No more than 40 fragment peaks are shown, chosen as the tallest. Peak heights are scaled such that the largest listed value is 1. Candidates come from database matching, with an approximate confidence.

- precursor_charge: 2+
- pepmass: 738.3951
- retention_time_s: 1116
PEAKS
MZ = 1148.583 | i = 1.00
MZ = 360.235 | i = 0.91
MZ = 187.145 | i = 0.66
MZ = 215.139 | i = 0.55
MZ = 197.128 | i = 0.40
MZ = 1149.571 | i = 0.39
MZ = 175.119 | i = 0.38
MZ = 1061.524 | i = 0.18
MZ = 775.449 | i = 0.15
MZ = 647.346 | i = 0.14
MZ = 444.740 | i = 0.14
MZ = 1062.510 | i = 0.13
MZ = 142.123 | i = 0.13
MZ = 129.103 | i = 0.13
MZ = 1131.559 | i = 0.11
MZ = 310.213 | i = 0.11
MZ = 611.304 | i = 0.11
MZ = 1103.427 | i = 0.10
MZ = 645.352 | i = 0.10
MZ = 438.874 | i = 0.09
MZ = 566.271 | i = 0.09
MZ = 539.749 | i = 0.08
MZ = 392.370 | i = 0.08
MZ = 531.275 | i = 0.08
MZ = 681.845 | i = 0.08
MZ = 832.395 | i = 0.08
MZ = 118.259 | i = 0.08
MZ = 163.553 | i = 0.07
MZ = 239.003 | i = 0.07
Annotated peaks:
  175.119 y1
  187.145 a2
  197.128 b2-H2O
  215.139 b2
  310.213 b3-H2O
  360.235 y3
  531.275 y10^2
  566.271 y11-NH3^2
  647.346 y6
  681.845 y13^2
  775.449 y7
  1061.524 y10
  1131.559 y11-NH3
  1148.583 y11
Candidates, best first:
  ITISGNDKTADGKR (prob. 0.99)
Modifications: none; Elemental formula: C60H106N20O23; Precursor error: +1.1 ppm; Share of listed intensity explained: 73%; Backbone bonds with an ion: 8 of 13; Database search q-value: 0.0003; Order not fixed by the main ion series: G5-D7, T9-D11, G12-K13

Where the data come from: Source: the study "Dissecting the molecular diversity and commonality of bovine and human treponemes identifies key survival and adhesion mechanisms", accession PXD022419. The digestion used trypsin. The spectra were recorded on Q Exactive.